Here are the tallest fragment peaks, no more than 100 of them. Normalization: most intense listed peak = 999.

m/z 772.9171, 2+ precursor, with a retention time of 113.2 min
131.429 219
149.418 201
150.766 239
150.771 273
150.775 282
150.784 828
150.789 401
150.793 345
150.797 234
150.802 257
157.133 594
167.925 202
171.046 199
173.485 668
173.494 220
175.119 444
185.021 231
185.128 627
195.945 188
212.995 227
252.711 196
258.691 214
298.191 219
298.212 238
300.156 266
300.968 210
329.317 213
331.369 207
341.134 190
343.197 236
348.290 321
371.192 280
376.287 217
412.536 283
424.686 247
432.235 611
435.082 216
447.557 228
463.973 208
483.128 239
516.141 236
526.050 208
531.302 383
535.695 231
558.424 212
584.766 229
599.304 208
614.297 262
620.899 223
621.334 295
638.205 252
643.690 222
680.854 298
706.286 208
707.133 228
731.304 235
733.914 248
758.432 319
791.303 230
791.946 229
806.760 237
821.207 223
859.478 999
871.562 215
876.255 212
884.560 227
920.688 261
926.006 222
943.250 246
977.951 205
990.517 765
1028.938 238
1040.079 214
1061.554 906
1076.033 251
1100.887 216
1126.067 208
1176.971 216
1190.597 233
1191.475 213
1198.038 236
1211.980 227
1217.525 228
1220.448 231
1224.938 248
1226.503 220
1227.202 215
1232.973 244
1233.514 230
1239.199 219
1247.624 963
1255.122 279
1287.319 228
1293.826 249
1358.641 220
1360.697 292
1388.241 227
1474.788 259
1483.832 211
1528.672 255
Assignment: LALGEAMTNLVWAR 0.99
Modified residues: none
Elemental formula: C69H113N19O19S
Calculated monoisotopic mass: 1543.8181 Da
Precursor error: +1.0 ppm
Explained intensity: 28%
Cleavages seen: 10 of 13
Protein: phosphoribosylformylglycinamidine synthase (CHLRE_08g364800v5, A8J3Y6)
Taxon: Chlamydomonas reinhardtii
Observed mass: 1543.820 Da
What each peak is: a2 157.133; y1 175.119; b2 185.128; b3 298.212; internal LGE 300.156; internal ALGE 371.192; y3 432.235; y4 531.302; y12^2 680.854; y6 758.432; y7 859.478; y8 990.517; y9 1061.554; y10 1190.597; y11 1247.624; y12 1360.697

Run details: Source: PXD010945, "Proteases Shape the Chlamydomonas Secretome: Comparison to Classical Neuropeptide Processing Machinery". The sample analysed here came from Chlamydomonas reinhardtii. Sample conditions: material: soluble secretome of mating gametes; extract: SDS-PAGE gel slice, tryptic digest. Digested with trypsin. Instrument: Orbitrap Fusion.